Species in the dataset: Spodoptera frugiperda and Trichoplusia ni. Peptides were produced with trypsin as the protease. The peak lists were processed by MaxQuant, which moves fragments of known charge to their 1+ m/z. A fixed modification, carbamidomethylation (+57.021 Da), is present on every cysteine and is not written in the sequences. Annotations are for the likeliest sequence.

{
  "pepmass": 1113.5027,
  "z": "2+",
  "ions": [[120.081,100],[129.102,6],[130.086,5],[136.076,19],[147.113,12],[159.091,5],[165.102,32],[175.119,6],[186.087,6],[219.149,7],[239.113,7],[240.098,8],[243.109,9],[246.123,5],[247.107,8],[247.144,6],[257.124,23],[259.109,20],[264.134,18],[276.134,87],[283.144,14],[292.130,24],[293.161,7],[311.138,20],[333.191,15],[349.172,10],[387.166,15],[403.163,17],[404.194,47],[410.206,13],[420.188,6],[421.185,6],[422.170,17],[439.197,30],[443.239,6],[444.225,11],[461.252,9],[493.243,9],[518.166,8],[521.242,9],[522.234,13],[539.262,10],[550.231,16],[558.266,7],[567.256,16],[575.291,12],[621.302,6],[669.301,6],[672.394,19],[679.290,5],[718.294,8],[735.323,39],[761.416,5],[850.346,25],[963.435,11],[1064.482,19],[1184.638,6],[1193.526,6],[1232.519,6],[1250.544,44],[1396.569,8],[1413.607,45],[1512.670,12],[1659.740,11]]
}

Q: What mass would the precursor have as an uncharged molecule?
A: The expression (m/z − 1.00728) × 2 evaluates to 2224.991 Da.

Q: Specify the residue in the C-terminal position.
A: K (lysine).

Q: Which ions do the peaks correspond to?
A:
- 120.081: F immonium
- 129.102: y1-H2O
- 130.086: y1-NH3
- 136.076: Y immonium
- 147.113: y1
- 159.091: W immonium
- 219.149: FV-CO internal
- 243.109: NQ internal
- 247.144: FV internal
- 257.124: QQ internal
- 259.109: b2-NH3
- 264.134: QY-CO internal
- 276.134: b2
- 283.144: YF-CO internal
- 292.130: QY internal
- 311.138: YF internal
- 333.191: y2
- 387.166: b3-NH3
- 404.194: b3
- 410.206: YFV internal
- 420.188: QQY internal
- 439.197: QYF internal
- 443.239: y3-H2O
- 444.225: y3-NH3
- 461.252: y3
- 518.166: DCNQ internal
- 539.262: a4
- 550.231: b4-NH3
- 558.266: y4-NH3
- 567.256: b4
- 575.291: y4
- 718.294: y5-NH3
- 735.323: y5
- 850.346: y6
- 963.435: y7
- 1064.482: y8
- 1193.526: y9
- 1250.544: y10
- 1396.569: y11-NH3
- 1413.607: y11
- 1512.670: y12
- 1659.740: y13

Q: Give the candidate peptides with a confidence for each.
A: FQQYFVYGETLDCNQWK - 0.99

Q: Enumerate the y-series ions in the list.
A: y1, y2, y3, y4, y5, y6, y7, y8, y9, y10, y11, y12 and y13.

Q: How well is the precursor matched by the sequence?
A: theoretical_mz=1113.5017; error=+0.9 ppm.

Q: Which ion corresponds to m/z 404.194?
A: Ion: b3. m/z: 404.194. Corresponds to the first 3 residues (FQQ), charge 1+.

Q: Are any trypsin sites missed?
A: None present.